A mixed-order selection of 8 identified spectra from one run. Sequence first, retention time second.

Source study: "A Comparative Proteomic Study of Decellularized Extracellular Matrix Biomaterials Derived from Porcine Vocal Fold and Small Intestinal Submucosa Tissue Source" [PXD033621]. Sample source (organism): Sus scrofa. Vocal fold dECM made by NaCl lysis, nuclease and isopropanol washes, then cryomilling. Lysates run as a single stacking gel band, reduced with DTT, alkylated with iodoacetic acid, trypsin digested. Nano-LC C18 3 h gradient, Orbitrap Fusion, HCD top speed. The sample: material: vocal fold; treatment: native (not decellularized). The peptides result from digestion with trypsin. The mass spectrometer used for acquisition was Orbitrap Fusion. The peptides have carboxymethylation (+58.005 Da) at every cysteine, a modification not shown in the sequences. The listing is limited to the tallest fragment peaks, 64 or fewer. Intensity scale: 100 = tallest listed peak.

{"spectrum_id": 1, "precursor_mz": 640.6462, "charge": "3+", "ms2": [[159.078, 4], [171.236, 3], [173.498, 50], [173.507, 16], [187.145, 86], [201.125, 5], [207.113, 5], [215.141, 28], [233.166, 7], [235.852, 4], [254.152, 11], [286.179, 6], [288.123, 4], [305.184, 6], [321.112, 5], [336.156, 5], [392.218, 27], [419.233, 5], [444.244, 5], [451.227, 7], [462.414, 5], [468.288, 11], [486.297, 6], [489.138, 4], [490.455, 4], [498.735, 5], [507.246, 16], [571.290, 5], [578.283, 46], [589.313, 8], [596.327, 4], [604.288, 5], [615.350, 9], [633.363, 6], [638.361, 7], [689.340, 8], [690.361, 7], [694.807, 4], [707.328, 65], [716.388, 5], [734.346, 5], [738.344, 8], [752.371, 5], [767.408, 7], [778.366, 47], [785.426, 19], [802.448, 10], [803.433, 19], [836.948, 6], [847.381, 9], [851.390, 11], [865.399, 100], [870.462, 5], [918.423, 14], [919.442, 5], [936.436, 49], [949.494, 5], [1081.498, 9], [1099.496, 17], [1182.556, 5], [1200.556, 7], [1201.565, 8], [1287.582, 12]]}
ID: TLASLFSTYASAEADSGTK
Estimated probability: 0.99
Also possible: none in contention
Labelled peaks:
m/z 865.399: y(9)
m/z 187.145: a(2)
m/z 707.328: y(7)
m/z 936.436: y(10)
m/z 778.366: y(8)
m/z 578.283: y(6)
m/z 215.141: b(2)
m/z 392.218: y(4)
m/z 803.433: b(8)-H2O
m/z 1099.496: y(11)
m/z 507.246: y(5)
m/z 918.423: y(10)-H2O
m/z 1287.582: y(13)
m/z 468.288: b(5)-H2O
m/z 847.381: y(9)-H2O
m/z 615.350: b(6)-H2O
m/z 1081.498: y(11)-H2O
m/z 1201.565: y(12) M+1
m/z 1200.556: y(12)
m/z 486.297: b(5)
m/z 305.184: y(3)
m/z 286.179: b(3)
m/z 633.363: b(6)
m/z 201.125: int(SL)
m/z 419.233: int(ASLF)
m/z 336.156: int(FST)
m/z 159.078: int(AS)
m/z 288.123: int(SAE)
RT (min): 102.2

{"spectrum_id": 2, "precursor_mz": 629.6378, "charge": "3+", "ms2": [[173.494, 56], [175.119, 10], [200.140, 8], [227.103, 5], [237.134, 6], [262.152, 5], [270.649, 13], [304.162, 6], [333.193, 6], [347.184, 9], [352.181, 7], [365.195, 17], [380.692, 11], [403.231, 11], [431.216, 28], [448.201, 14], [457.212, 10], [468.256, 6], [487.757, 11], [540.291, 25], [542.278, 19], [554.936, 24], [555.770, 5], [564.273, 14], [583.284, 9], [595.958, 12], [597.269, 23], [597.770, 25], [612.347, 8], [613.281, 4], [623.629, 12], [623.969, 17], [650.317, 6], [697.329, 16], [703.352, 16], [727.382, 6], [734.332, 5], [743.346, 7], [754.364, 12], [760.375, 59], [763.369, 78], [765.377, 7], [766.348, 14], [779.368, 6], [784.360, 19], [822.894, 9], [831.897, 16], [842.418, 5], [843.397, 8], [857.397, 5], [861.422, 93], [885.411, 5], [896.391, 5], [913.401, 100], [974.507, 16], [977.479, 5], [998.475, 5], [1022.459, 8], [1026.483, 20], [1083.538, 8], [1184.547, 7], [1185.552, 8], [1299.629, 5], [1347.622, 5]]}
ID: RPVDDGGSEITGYHVER
Estimated probability: 0.99
Also possible: none in contention
Labelled peaks:
m/z 913.401: b(9)
m/z 861.422: y(7)
m/z 760.375: y(6)
m/z 431.216: y(7)++
m/z 540.291: y(4)
m/z 1026.483: b(10)
m/z 784.360: b(8)
m/z 623.969: precursor-NH3+++
m/z 697.329: b(7)
m/z 703.352: y(5)
m/z 974.507: y(8)
m/z 766.348: b(8)-H2O
m/z 448.201: b(9)-H2O++
m/z 564.273: b(11)++
m/z 270.649: y(4)++
m/z 380.692: y(6)++
m/z 403.231: y(3)
m/z 487.757: y(8)++
m/z 175.119: y(1)
m/z 583.284: b(5)
m/z 1185.552: b(12) M+1
m/z 743.346: y(6)-NH3
m/z 352.181: y(5)++
m/z 1184.547: b(12)
m/z 304.162: y(2)
m/z 237.134: b(2)-NH3
m/z 468.256: b(4)
m/z 885.411: a(9)
m/z 734.332: b(14)-NH3++
m/z 857.397: y(16)-NH3++
m/z 1347.622: b(13)
RT (min): 27.7

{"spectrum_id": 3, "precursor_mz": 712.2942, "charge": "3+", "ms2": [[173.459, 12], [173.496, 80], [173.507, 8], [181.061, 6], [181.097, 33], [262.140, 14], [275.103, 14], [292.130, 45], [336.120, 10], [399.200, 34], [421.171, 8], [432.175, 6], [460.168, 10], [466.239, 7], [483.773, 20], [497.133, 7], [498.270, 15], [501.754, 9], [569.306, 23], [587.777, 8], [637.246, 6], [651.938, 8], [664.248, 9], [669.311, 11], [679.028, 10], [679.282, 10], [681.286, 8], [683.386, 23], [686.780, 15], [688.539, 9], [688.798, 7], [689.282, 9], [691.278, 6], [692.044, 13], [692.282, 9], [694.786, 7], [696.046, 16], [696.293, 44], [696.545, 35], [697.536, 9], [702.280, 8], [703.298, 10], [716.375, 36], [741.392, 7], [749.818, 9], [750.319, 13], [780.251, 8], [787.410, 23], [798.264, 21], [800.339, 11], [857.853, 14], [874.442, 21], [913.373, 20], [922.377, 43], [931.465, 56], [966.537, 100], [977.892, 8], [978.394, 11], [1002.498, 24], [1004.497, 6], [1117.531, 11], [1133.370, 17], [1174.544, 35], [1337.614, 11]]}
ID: YQEDTCYGDAGSAFAVHDK
Estimated probability: 0.99
Also possible: none in contention
Labelled peaks:
m/z 931.465: y(9)
m/z 292.130: b(2)
m/z 922.377: y(17)++
m/z 716.375: y(6)
m/z 1174.544: y(12)
m/z 399.200: y(3)
m/z 1002.498: y(10)
m/z 787.410: y(7)
m/z 569.306: y(5)
m/z 798.264: b(6)
m/z 874.442: y(8)
m/z 913.373: y(17)-H2O++
m/z 1133.370: b(9)
m/z 498.270: y(4)
m/z 275.103: b(2)-NH3
m/z 857.853: y(16)++
m/z 262.140: y(2)
m/z 750.319: y(14)++ M+1
m/z 1117.531: y(11)
m/z 978.394: y(18)-NH3++ M+1
m/z 669.311: y(13)++
m/z 1337.614: y(13)
m/z 800.339: y(15)++
m/z 336.120: int(YGD)
m/z 501.754: y(10)++
m/z 749.818: y(14)++
m/z 780.251: b(6)-H2O
m/z 977.892: y(18)-NH3++
m/z 421.171: b(3)
m/z 587.777: y(12)++
m/z 466.239: y(9)++
m/z 497.133: int(CYGD)
m/z 637.246: b(5)
RT (min): 50.5

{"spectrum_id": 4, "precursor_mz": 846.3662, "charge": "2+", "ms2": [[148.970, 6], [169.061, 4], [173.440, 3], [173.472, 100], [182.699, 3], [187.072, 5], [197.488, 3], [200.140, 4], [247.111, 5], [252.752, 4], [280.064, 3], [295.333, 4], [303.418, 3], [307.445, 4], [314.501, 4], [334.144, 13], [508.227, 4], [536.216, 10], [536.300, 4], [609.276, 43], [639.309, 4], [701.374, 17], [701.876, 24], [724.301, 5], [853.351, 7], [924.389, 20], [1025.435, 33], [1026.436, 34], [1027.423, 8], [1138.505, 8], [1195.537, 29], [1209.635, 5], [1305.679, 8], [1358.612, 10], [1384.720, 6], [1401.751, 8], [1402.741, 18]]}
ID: EGFYGLTAEDPFGCK
Estimated probability: 0.99
Also possible: none in contention
Labelled peaks:
m/z 609.276: y(5)
m/z 1026.436: y(9) M+1
m/z 1025.435: y(9)
m/z 1195.537: y(11)
m/z 924.389: y(8)
m/z 334.144: b(3)
m/z 536.216: b(5)-H2O
m/z 1358.612: y(12)
m/z 1138.505: y(10)
m/z 853.351: y(7)
m/z 724.301: y(6)
m/z 187.072: b(2)
m/z 169.061: b(2)-H2O
RT (min): 102.6

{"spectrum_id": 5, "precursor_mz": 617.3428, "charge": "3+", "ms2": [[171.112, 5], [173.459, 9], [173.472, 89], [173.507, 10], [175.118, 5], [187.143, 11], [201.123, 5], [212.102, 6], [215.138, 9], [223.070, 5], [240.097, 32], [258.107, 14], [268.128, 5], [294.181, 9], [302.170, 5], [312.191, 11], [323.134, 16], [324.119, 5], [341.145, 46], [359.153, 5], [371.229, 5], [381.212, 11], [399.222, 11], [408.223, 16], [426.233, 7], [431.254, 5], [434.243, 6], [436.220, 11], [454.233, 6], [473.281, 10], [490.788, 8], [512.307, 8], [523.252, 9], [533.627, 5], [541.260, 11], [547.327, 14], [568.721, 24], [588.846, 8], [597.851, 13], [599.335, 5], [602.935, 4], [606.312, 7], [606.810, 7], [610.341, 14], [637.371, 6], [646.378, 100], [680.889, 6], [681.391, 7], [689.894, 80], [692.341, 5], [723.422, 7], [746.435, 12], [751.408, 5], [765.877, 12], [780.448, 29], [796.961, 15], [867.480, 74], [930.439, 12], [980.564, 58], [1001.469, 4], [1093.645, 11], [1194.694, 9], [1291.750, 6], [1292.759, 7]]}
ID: EQTLSPTIISGLHNIAR
Estimated probability: 0.99
Also possible: none in contention
Labelled peaks:
m/z 646.378: y(12)++
m/z 689.894: y(13)++
m/z 867.480: y(8)
m/z 980.564: y(9)
m/z 341.145: b(3)-H2O
m/z 240.097: b(2)-H2O
m/z 780.448: y(7)
m/z 796.961: y(15)++
m/z 547.327: y(10)++
m/z 610.341: y(5)
m/z 258.107: b(2)
m/z 597.851: y(11)++
m/z 746.435: y(14)++
m/z 1093.645: y(10)
m/z 187.143: int(TL-CO)
m/z 399.222: int(TLSP)
m/z 312.191: int(PTI)
m/z 541.260: b(5)-H2O
m/z 473.281: y(4)
m/z 215.138: int(TL)
m/z 294.181: int(PTI-H2O)
m/z 1194.694: y(11)
m/z 512.307: int(PTIIS)
m/z 490.788: y(9)++
m/z 588.846: y(11)-H2O++
m/z 681.391: y(13)-H2O++ M+1
m/z 1292.759: y(12) M+1
m/z 723.422: y(6)
m/z 680.889: y(13)-H2O++
m/z 1291.750: y(12)
m/z 637.371: y(12)-H2O++
m/z 434.243: y(8)++
m/z 454.233: b(4)-H2O
m/z 359.153: b(3)
m/z 302.170: int(TLS)
m/z 371.229: int(IISG)
m/z 175.118: y(1)
m/z 201.123: int(LS)
m/z 171.112: int(GL)
RT (min): 78.1

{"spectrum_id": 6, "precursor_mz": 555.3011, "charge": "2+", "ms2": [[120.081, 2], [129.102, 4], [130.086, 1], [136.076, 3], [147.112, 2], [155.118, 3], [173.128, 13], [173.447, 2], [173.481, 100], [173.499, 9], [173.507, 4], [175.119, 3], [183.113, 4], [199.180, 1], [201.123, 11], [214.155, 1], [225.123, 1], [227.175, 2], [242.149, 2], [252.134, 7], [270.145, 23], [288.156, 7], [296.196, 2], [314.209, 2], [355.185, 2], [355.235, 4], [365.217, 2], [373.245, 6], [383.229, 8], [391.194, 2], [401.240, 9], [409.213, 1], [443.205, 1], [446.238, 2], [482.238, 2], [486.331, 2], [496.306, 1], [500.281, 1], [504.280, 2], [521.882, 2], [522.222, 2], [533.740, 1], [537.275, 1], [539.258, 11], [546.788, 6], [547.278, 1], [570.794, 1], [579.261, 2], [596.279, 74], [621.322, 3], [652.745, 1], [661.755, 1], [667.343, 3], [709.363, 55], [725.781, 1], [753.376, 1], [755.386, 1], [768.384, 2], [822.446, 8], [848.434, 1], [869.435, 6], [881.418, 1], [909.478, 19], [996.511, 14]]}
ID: ISSILGGGSYR
Estimated probability: 0.99
Also possible: none in contention
Labelled peaks:
m/z 596.279: y(6)
m/z 709.363: y(7)
m/z 270.145: b(3)-H2O
m/z 909.478: y(9)
m/z 996.511: y(10)
m/z 173.128: a(2)
m/z 201.123: b(2)
m/z 539.258: y(5)
m/z 401.240: b(4)
m/z 383.229: b(4)-H2O
m/z 822.446: y(8)
m/z 288.156: b(3)
m/z 373.245: a(4)
m/z 546.788: precursor-NH3++
m/z 183.113: b(2)-H2O
m/z 175.119: y(1)
m/z 136.076: Imm-Y
m/z 446.238: y(9)-H2O++
m/z 355.185: y(7)++
m/z 227.175: int(IL)
m/z 482.238: y(4)
m/z 296.196: int(SIL-H2O)
m/z 314.209: int(SIL)
m/z 199.180: int(IL-CO)
RT (min): 48.4

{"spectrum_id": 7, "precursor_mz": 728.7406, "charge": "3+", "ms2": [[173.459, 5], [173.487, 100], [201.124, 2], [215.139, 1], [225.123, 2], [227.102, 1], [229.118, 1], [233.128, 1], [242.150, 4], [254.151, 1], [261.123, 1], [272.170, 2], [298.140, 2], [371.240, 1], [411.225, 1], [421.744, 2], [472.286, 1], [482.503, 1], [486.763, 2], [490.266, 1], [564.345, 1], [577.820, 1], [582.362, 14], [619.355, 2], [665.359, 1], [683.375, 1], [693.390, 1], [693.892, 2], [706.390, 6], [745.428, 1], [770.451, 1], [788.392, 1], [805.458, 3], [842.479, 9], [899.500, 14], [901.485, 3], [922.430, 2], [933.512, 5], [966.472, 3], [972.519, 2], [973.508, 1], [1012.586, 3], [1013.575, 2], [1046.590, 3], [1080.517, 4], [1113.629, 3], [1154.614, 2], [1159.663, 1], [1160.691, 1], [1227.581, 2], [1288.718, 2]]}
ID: LQFTPNSIAVTLGPYPPGLAK
Estimated probability: 0.99
Also possible: none in contention
Labelled peaks:
m/z 582.362: y(6)
m/z 899.500: y(9)
m/z 842.479: y(8)
m/z 242.150: b(2)
m/z 1113.629: y(11)
m/z 901.485: b(8)
m/z 1012.586: y(10)
m/z 972.519: b(9)
m/z 201.124: y(2)-NH3
m/z 421.744: y(8)++
m/z 1154.614: b(11)-H2O
m/z 225.123: b(2)-NH3
m/z 788.392: b(7)
m/z 490.266: b(4)
m/z 745.428: y(7)
Another precursor seems to contribute: DLFNCVSFTVPR, 2+, precursor 728.35. Ions: b(2) 229.118, y(2) 272.170, y(3) 371.240, y(4) 472.286, y(5) 619.355, y(6) 706.390, y(7) 805.458, y(8) 966.472, y(9) 1080.517, y(10) 1227.581
RT (min): 112.5

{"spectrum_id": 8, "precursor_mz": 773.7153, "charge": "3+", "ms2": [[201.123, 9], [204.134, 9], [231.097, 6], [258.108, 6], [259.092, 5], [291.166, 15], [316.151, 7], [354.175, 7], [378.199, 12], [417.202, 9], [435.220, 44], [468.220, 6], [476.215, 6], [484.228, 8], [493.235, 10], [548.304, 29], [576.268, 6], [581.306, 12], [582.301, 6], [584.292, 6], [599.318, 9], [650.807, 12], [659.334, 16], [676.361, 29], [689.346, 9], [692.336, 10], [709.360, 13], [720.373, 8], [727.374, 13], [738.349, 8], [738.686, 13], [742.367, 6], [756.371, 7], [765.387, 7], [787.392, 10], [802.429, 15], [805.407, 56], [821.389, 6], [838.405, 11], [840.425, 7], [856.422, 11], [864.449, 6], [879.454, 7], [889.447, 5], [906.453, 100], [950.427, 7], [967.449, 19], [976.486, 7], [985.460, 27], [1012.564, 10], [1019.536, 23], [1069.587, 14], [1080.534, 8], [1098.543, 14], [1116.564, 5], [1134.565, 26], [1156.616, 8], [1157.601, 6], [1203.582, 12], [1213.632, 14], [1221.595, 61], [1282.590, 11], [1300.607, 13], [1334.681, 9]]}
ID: ENKNLQEEISDLTEQLGSSGK
Estimated probability: 0.99
Also possible: none in contention
Labelled peaks:
m/z 906.453: y(9)
m/z 1221.595: y(12)
m/z 805.407: y(8)
m/z 435.220: y(5)
m/z 548.304: y(6)
m/z 676.361: y(7)
m/z 985.460: b(8)
m/z 1134.565: y(11)
m/z 1019.536: y(10)
m/z 967.449: b(8)-H2O
m/z 659.334: y(7)-NH3
m/z 291.166: y(3)
m/z 1098.543: b(9)
m/z 709.360: b(6)-H2O
m/z 1300.607: b(11)
m/z 727.374: b(6)
m/z 650.807: b(11)++
m/z 581.306: b(5)-H2O
m/z 1203.582: y(12)-H2O
m/z 378.199: y(4)
m/z 838.405: b(7)-H2O
m/z 856.422: b(7)
m/z 1282.590: b(11)-H2O
m/z 787.392: y(8)-H2O
m/z 493.235: b(8)++
m/z 1334.681: y(13)
m/z 201.123: int(IS)
m/z 204.134: y(2)
m/z 599.318: b(5)
m/z 1080.534: b(9)-H2O
m/z 484.228: b(8)-H2O++
m/z 316.151: int(ISD)
m/z 354.175: b(3)-H2O
m/z 231.097: int(TE)
m/z 584.292: b(10)-H2O++
m/z 258.108: int(QE)
m/z 468.220: b(4)-H2O
m/z 259.092: int(EE)
m/z 1116.564: y(11)-H2O
RT (min): 100.1